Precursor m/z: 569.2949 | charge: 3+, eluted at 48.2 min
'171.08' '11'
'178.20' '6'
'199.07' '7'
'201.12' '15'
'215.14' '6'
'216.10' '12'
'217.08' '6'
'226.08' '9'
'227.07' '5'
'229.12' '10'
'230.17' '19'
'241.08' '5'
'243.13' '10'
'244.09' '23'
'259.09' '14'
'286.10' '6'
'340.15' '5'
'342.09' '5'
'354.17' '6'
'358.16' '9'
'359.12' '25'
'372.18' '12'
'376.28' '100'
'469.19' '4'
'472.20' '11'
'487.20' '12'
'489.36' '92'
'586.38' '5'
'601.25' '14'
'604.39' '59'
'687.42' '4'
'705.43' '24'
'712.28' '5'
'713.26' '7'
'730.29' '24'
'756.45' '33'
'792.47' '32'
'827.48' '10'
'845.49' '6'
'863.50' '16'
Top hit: NEDLEEIASTDLK[TMT6plex], near certain, 99%
Formula: C69[13C]4H121N16[15N]O29; Matched intensity: 90%; Bonds covered: 11 of 12; From protein: Immunoglobulin-binding protein 1 (Igbp1, Q61249); Protein positions: 66-78; Protein's organism: Mus musculus; Measured neutral mass: 1704.863 Da; Stretches of unproven order: N1-E2
Marked peaks: 199.07 = TD-H2O internal, 201.12 = DL-CO internal, 215.14 = LE-CO internal, 216.10 = a2, 217.08 = TD internal, 226.08 = b2-H2O, 227.07 = b2-NH3, 229.12 = DL internal, 230.17 = tag ion, 241.08 = EE-H2O internal, 243.13 = LE internal, 244.09 = b2, 259.09 = EE internal, 340.15 = EDL-H2O internal, 342.09 = b3-NH3, 354.17 = LEE-H2O internal, 358.16 = EDL internal, 359.12 = b3, 372.18 = LEE internal, 376.28 = y1, 472.20 = b4, 487.20 = EDLE internal, 489.36 = y2, 586.38 = y3-H2O, 601.25 = b5, 604.39 = y3, 687.42 = y4-H2O, 705.43 = y4, 712.28 = b6-H2O, 713.26 = b6-NH3, 730.29 = b6, 792.47 = y5, 845.49 = y6-H2O, 863.50 = y6

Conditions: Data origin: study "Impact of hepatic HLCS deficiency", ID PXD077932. The sample under study is from Mus musculus. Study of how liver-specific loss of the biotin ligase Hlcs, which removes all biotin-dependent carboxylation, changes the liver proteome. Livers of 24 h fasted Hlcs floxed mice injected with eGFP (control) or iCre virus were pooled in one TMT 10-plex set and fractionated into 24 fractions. Experimental condition: run type: fraction series; material: liver; genotype: Hlcs floxed; time: 24 h fasted; tmt mix: eGFP-injected control and iCre-injected Hlcs liver knockout; fraction: 2. Protease: trypsin. Measured on Orbitrap Fusion Lumos (HCD).